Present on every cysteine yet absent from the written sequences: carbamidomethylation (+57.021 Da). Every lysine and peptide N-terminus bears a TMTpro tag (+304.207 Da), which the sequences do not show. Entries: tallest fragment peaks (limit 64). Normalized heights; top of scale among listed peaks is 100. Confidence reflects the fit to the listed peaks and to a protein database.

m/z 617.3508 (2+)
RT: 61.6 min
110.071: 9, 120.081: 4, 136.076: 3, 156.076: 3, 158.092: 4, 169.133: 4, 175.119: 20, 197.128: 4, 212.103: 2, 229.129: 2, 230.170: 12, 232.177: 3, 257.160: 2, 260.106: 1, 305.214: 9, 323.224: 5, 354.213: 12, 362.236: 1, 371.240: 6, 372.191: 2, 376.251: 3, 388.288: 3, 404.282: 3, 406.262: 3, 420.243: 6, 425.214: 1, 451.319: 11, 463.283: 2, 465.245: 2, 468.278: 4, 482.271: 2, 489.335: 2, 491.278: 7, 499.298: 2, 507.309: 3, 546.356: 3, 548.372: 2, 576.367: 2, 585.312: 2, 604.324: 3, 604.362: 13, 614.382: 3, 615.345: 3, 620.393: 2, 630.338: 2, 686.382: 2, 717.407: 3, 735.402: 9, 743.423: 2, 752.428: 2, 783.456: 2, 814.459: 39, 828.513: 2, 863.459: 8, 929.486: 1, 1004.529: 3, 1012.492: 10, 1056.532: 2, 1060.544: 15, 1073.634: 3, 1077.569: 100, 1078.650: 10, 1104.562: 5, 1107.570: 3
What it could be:
1) DALMQPVR, probability 0.99
Modified residues: only the fixed ones; Precursor mass error: -0.1 ppm; Explained intensity: 35%; From protein: Vacuolar protein sorting-associated protein 4B (Vps4b, P46467); Residues whose order the peaks leave open: P6-V7
Peak assignments:
110.071: 9 = unknown, 120.081: 4 = unknown, 136.076: 3 = unknown, 156.076: 3 = unknown, 158.092: 4 = y1-17, 169.133: 4 = unknown, 175.119: 20 = y1, 197.128: 4 = unknown, 212.103: 2 = unknown, 229.129: 2 = unknown, 230.170: 12 = unknown, 232.177: 3 = unknown, 257.160: 2 = y2-17, 260.106: 1 = unknown, 305.214: 9 = tag ion, 323.224: 5 = unknown, 354.213: 12 = y3-17, 362.236: 1 = unknown, 371.240: 6 = y3, 372.191: 2 = unknown, 376.251: 3 = unknown, 388.288: 3 = unknown, 404.282: 3 = unknown, 406.262: 3 = unknown, 420.243: 6 = b1, 425.214: 1 = unknown, 451.319: 11 = unknown, 463.283: 2 = a2, 465.245: 2 = unknown, 468.278: 4 = unknown, 482.271: 2 = y4-17, 489.335: 2 = unknown, 491.278: 7 = b2, 499.298: 2 = y4, 507.309: 3 = unknown, 546.356: 3 = unknown, 548.372: 2 = unknown, 576.367: 2 = a3, 585.312: 2 = unknown, 604.324: 3 = unknown, 604.362: 13 = b3, 614.382: 3 = unknown, 615.345: 3 = unknown, 620.393: 2 = unknown, 630.338: 2 = y5, 686.382: 2 = unknown, 717.407: 3 = unknown, 735.402: 9 = b4, 743.423: 2 = y6, 752.428: 2 = unknown, 783.456: 2 = unknown, 814.459: 39 = y7, 828.513: 2 = unknown, 863.459: 8 = b5, 929.486: 1 = unknown, 1004.529: 3 = unknown, 1012.492: 10 = unknown, 1056.532: 2 = unknown, 1060.544: 15 = unknown, 1073.634: 3 = unknown, 1077.569: 100 = unknown, 1078.650: 10 = unknown, 1104.562: 5 = unknown, 1107.570: 3 = unknown

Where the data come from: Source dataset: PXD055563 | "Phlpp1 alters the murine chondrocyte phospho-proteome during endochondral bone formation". In terms of species, the sample is from Mus musculus. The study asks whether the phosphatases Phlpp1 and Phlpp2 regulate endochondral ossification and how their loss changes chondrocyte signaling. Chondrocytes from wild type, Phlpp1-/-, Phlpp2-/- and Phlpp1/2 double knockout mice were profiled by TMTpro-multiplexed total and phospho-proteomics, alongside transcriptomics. Enzyme used for proteolysis: trypsin. Spectrometer: Orbitrap Fusion Lumos.